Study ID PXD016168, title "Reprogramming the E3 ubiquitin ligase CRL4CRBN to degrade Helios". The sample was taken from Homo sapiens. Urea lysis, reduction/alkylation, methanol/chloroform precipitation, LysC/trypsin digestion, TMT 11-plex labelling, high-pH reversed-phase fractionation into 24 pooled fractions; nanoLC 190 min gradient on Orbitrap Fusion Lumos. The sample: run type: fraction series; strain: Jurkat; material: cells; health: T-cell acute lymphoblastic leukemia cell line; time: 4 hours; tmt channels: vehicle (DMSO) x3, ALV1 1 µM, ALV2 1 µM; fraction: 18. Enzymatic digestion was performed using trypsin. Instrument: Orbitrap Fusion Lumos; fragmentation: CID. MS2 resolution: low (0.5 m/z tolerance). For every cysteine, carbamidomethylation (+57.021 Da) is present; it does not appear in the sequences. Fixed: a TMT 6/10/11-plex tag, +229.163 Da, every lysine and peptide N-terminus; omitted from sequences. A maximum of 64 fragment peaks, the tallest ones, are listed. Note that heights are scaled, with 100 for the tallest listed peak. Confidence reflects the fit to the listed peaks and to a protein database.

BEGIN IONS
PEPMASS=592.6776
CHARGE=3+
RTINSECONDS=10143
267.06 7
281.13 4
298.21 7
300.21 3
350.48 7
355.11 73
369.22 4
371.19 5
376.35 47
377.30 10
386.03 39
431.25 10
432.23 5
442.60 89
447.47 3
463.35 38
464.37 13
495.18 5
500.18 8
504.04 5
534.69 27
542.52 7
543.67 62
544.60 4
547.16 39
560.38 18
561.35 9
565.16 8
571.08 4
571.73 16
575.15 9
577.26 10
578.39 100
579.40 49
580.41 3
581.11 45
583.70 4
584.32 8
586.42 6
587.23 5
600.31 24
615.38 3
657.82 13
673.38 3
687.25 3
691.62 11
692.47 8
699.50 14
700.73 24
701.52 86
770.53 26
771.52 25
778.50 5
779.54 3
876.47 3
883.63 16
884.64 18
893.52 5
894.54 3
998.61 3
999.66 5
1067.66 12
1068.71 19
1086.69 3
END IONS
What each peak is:
y1 376.35
y1 M+1 377.30
b5(2+) 386.03
b6(2+) 442.60
y6(2+) 447.47
y2 463.35
y2 M+1 464.37
y7(2+) 504.04
b8(2+) 543.67
y3-18 560.38
y3 578.39
y3 M+1 579.40
b3 586.42
b9(2+) 600.31
b10(2+) 657.82
y4-18 673.38
y4 691.62
b4 699.50
b5 770.53
y5 778.50
y5 M+1 779.54
y6-17 876.47
b6 883.63
y6 893.52
y6 M+1 894.54
b7 998.61
b8-18 1067.66
Match: DLQIAIDSLDSK
Certainty: confident
PTMs: only the fixed ones; Elemental formula: C72[13C]8H136N16[15N]2O26; Backbone bonds with an ion: 9 of 11; Protein: Centriolin (CNTRL, Q7Z7A1); Location: 535-546; Taxon: Homo sapiens; Observed mass: 1775.011 Da; Order not fixed by the main ion series: D1-Q3